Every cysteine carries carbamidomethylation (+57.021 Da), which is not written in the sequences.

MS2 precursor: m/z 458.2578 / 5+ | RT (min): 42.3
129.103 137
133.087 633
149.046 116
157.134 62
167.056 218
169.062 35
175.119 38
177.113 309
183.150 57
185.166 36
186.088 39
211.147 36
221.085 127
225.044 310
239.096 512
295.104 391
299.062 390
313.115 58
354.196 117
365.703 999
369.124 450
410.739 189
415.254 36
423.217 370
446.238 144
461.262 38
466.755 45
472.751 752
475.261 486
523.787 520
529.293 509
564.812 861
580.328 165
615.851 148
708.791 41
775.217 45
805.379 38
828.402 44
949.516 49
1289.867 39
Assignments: 175.119 = y1 +R; 446.238 = y4 +PSS; 365.703 = y6²⁺ +QR; 423.217 = y7²⁺ +D; 472.751 = y8²⁺ +V; 529.293 = y9²⁺ +I; 564.812 = y10²⁺ +A; 354.196 = b7²⁺; 410.739 = b8²⁺ +L; 949.516 = b9 +Q[Deamidated]; 475.261 = b9²⁺; 523.787 = b10²⁺ +P; 580.328 = b11²⁺ +L; 615.851 = b12²⁺ +A; 828.402 = y7-NH3; 183.150 = internal PL-CO; 211.147 = internal PL
Peptide matches:
  KLAAGHELQ[Deamidated]PLAIVDQRPSSR [99%]
PTMs: deamidation on Q9
Calculated mass: 2286.2444 Da
Precursor error: +3.6 ppm
From protein: Gap junction alpha-1 protein (GJA1, P17302)
Taxon: Homo sapiens
Observed mass: 2286.253 Da

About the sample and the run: Species of origin: Homo sapiens. Peptides were produced with trypsin as the protease. Peptides were fragmented with HCD.